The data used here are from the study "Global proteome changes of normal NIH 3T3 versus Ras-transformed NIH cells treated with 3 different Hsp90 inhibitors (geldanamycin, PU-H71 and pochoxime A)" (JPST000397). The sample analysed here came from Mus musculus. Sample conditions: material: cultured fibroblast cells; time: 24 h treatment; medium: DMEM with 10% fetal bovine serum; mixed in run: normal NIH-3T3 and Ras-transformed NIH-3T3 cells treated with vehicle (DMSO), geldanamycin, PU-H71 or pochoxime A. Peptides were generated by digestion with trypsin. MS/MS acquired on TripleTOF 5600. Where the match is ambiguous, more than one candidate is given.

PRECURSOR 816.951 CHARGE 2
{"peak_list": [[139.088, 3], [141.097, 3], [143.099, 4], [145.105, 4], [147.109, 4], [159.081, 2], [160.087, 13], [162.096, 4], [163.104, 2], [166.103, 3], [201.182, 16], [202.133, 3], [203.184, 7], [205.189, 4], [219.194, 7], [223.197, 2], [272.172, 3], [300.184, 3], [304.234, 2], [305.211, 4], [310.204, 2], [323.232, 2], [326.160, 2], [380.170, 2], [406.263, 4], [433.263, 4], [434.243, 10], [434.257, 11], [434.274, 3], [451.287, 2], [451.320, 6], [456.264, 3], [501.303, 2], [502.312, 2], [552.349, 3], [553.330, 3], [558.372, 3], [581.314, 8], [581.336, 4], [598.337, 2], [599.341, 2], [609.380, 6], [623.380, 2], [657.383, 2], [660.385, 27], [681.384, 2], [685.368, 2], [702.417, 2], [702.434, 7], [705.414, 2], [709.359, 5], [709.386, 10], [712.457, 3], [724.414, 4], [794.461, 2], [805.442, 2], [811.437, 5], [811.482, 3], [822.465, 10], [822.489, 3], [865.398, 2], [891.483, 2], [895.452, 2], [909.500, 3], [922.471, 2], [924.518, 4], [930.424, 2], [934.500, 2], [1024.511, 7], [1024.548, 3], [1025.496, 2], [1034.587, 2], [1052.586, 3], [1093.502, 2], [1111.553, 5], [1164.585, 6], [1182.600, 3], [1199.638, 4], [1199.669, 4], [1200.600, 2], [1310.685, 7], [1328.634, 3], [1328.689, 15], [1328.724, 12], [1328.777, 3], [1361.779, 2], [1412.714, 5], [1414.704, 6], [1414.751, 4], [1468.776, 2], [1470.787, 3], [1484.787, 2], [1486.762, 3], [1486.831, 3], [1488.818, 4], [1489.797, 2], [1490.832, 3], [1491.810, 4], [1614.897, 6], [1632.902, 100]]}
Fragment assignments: 305.21: cleaved tag, 406.26: a1, 434.26: b1, 451.32: y1, 553.33: a2, 581.31: b2, 609.38: y3, 681.38: a3, 709.39: b3, 724.41: y4, 805.44: b4-NH3, 811.44: y5, 822.47: b4, 891.48: b5-H2O, 909.50: b5, 924.52: y6, 1024.51: b6, 1034.59: y7-H2O, 1052.59: y7, 1111.55: b7, 1164.59: b8-H2O, 1182.60: b8, 1199.67: y8, 1632.90: p
Peptide: (itraq8)-EFQLSDSAK(itraq8)
Confidence: 99%
Other contenders: n/a
Share of listed intensity explained: 41%
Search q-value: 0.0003
Protein match: Guanine nucleotide-binding protein subunit alpha-11 (Gna11, P21278)
Position in protein: 150-158